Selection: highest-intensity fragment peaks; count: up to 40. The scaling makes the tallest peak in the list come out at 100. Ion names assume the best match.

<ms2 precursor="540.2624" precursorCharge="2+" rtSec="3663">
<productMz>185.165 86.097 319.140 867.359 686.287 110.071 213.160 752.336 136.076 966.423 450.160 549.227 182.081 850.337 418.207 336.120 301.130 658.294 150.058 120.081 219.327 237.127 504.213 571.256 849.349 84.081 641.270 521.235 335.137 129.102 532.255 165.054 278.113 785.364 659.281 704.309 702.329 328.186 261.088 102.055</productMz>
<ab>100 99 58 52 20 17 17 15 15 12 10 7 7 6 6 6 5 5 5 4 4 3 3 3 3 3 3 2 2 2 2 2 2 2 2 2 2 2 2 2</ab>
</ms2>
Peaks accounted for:
* 182.081 = y1+
* 319.140 = y2+
* 418.207 = y3+
* 532.255 = y4+
* 752.336 = y6+
* 867.359 = y7+
* 966.423 = y8+
* 213.160 = b2+
* 328.186 = b3+
* 301.130 = y2-H2O+
* 849.349 = y7-H2O+
* 850.337 = y7-NH3+
* 185.165 = a2+
* 278.113 = YN internal
* 335.137 = GYN internal
* 336.120 = DGY internal
* 450.160 = DGYN internal
* 86.097 = imm(L/I)
* 110.071 = imm(H)
* 136.076 = imm(Y)
Possible identities:
  LVDGYNVHY | 99%
Formula: C50H70N12O15 | Calculated monoisotopic mass: 1078.5084 Da | Precursor error: +1.7 ppm | Backbone bonds with an ion: 7 of 8 | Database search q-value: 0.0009 | Protein's organism: Homo sapiens | Neutral mass: 1078.510 Da | Residues the ladder does not order: G4-Y5

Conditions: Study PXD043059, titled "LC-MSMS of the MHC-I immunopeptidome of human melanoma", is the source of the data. Source species: Homo sapiens. Conditions of this sample: extract: MHC class I immunoprecipitated peptides. No protease was used to prepare these peptides. Instrument of acquisition: orbitrap.